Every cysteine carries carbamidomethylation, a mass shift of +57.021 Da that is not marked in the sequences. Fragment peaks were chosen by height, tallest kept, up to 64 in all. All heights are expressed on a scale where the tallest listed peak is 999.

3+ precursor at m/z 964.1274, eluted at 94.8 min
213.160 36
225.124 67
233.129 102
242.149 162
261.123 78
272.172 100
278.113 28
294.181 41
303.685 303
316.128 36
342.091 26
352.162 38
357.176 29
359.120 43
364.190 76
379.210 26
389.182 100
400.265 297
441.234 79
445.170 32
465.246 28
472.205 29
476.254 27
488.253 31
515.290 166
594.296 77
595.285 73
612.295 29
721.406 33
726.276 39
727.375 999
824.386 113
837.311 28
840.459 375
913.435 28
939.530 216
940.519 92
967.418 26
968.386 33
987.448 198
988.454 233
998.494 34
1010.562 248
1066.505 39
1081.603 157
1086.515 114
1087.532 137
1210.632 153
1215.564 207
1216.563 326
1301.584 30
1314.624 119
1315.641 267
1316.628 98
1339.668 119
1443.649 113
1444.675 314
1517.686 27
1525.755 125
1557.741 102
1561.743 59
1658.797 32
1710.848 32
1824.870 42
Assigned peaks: [(272.172, "y2"), (400.265, "y3"), (515.290, "y4"), (727.375, "y6"), (364.190, "y6 2+"), (840.459, "y7"), (939.530, "y8"), (1010.562, "y9"), (1081.603, "y10"), (1210.632, "y11"), (1339.668, "y12"), (1525.755, "y13"), (1710.848, "y15"), (1824.870, "y16"), (242.149, "b2"), (357.176, "b3"), (472.205, "b4"), (967.418, "b8"), (225.124, "b2-NH3"), (1301.584, "b23-NH3 2+"), (213.160, "internal VI"), (278.113, "internal YN"), (316.128, "internal WE"), (359.120, "internal QDD"), (445.170, "internal WEE")]
Candidate peptides:
#1 LQDDFYNAVNGQWEEAAVIPDDKPR, 99%
Mods: none | Monoisotopic mass: 2889.3570 Da | Precursor error: +1.2 ppm | Matched intensity: 49% | Bond coverage: 17 of 24 | Precursor neutral mass: 2889.360 Da | Order not shown by the fragments: L1-Q2, F5-A8, G11-Q12, P20-D21, P24-R25
Probably mixed in: GNPTLEVEVYTESGAFGR, 2+, precursor 963.46. Ions: y3 379.210, y6 594.296, b6 612.295, y8 824.386, y9 987.448, y10 1086.515, y11 1215.564, y12 1314.624

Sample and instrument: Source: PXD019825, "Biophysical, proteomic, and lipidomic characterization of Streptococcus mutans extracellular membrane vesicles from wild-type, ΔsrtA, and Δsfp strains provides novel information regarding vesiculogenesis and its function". The sample was taken from Streptococcus mutans serotype C. Recorded for this sample: material: cytoplasmic membrane; medium: Terleckyj defined medium; genotype: wild type. Cleavage enzyme: trypsin. Acquired on Q Exactive HF.